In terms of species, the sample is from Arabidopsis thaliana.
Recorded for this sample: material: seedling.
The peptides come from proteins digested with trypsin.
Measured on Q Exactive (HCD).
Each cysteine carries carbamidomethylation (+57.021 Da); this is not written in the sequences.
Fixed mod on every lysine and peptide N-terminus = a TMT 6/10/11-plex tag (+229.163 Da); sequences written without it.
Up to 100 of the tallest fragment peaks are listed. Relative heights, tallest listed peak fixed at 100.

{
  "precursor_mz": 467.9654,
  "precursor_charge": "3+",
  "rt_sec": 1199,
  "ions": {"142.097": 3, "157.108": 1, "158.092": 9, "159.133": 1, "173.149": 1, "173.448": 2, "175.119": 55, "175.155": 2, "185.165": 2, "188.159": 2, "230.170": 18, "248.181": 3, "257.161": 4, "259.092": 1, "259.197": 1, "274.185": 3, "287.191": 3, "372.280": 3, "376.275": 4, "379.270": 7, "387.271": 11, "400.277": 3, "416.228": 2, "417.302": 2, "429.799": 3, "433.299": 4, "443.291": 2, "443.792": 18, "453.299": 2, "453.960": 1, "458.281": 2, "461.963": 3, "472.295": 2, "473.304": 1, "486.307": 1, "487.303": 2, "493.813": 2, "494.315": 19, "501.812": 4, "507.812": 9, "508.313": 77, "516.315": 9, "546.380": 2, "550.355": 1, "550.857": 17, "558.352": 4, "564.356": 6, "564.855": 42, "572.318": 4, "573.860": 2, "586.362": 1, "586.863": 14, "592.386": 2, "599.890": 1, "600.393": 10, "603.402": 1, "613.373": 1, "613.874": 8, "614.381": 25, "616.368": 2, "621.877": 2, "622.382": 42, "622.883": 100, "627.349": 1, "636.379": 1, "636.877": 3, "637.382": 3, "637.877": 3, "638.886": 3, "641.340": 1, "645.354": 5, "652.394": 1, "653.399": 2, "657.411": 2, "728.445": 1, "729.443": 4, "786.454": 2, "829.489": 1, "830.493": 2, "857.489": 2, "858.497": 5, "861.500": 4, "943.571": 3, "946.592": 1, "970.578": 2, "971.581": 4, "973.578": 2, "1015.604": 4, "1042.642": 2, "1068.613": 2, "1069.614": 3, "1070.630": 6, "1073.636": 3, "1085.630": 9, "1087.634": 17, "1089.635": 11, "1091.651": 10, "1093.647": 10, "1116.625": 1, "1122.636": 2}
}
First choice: GLKEELVR
How sure: 99%
PTMs: only the fixed ones
Molecular formula: C57[13C]8H114N14[15N]2O17
Precursor error: -0.9 ppm
Measured neutral mass: 1400.874 Da
Peak annotations:
| m/z | ion |
|---|---|
| 175.119 | y1 |
| 274.185 | y2 |
| 387.271 | y3 |
| 516.315 | y4 |
| 645.354 | y5 |
| 501.812 | y6^2 |
| 558.352 | y7^2 |
| 287.191 | b1 |
| 400.277 | b2 |
| 379.270 | b3^2 |
| 443.792 | b4^2 |
| 1015.604 | b5 |
| 508.313 | b5^2 |
| 564.855 | b6^2 |
| 614.381 | b7^2 |
| 157.108 | y1-H2O |
| 158.092 | y1-NH3 |
| 257.161 | y2-NH3 |
| 627.349 | y5-H2O |
| 259.197 | a1 |
| 372.280 | a2 |
| 461.963 | parent-H2O^3 |
| 600.393 | internal LKE |
| 230.170 | whole tag |